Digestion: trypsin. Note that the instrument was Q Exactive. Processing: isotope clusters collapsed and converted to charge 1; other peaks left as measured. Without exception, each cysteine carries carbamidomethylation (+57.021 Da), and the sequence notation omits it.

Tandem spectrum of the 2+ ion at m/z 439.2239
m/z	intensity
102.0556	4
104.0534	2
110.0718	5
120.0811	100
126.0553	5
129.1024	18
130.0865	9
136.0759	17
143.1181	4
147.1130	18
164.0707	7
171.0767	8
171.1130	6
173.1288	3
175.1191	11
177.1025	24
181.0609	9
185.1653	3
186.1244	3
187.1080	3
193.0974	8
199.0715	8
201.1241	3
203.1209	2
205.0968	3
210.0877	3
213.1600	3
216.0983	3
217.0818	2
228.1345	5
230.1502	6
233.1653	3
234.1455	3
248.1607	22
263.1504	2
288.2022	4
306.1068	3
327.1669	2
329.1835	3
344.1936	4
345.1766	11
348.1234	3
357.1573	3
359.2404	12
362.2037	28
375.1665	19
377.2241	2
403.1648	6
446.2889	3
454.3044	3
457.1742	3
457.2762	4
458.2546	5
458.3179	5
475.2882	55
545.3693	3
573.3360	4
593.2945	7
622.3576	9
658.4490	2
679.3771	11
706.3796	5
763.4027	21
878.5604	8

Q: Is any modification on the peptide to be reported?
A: Yes, the peptide bears cyclisation to pyroglutamate on the N-terminus.

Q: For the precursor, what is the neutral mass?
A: 876.433 Da = 2 × (m/z − 1.00728).

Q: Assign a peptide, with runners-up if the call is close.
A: {"(pyro)-QSGFLNTK": "firm, 99%"}

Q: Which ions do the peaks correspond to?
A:
- 120.0811: imm(F)
- 129.1024: y1-H2O
- 130.0865: y1-NH3
- 147.1130: y1
- 171.0767: a2
- 177.1025: GF-CO internal
- 181.0609: b2-H2O
- 199.0715: b2
- 205.0968: GF internal
- 216.0983: NT internal
- 228.1345: LN internal
- 230.1502: y2-H2O
- 248.1607: y2
- 329.1835: LNT internal
- 344.1936: y3-H2O
- 345.1766: y3-NH3
- 362.2037: y3
- 375.1665: a4
- 403.1648: b4
- 457.2762: y4-H2O
- 475.2882: y4
- 622.3576: y5
- 679.3771: y6

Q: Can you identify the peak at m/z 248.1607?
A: The ion y2 accounts for m/z 248.1607: the last 2 residues (TK), charge 1+.